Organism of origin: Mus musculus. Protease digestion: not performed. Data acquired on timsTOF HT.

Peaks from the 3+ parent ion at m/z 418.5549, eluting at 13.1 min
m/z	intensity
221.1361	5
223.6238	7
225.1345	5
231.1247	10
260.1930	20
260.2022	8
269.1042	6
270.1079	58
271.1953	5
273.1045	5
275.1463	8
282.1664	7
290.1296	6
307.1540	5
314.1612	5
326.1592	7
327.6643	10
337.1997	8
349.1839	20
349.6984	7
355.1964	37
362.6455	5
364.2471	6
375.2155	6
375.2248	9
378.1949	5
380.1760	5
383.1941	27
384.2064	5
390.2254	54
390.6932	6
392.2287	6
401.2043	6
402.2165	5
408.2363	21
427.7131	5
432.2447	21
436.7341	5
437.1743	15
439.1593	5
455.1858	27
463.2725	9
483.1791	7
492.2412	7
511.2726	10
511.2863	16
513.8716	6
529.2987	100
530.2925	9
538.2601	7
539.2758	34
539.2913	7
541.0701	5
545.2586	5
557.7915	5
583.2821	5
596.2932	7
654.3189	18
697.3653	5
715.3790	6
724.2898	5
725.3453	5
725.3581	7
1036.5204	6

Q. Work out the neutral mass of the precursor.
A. 1252.643 Da, from (m/z − 1.00728) × 3.

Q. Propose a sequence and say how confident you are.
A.
#1 AAKHMWPGDIK (confidence 99%)

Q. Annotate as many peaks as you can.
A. 270.1079 internal PGD, 337.1997 internal AKH, 349.1839 y6-H2O(2+), 375.2248 y3, 383.1941 internal PGDI, 390.2254 b4-H2O, 408.2363 b4, 432.2447 y4, 455.1858 internal HMW, 492.2412 y8(2+), 511.2863 y5-H2O, 529.2987 y5, 539.2758 b5, 583.2821 internal KHMW, 697.3653 y6-H2O, 715.3790 y6, 725.3581 b6

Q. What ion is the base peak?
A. The signal at m/z 529.2987 corresponds to y5, namely the last 5 residues (PGDIK), charge 1+.

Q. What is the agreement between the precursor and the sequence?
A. Calculation gives m/z 418.5535, hence an error of +3.4 ppm.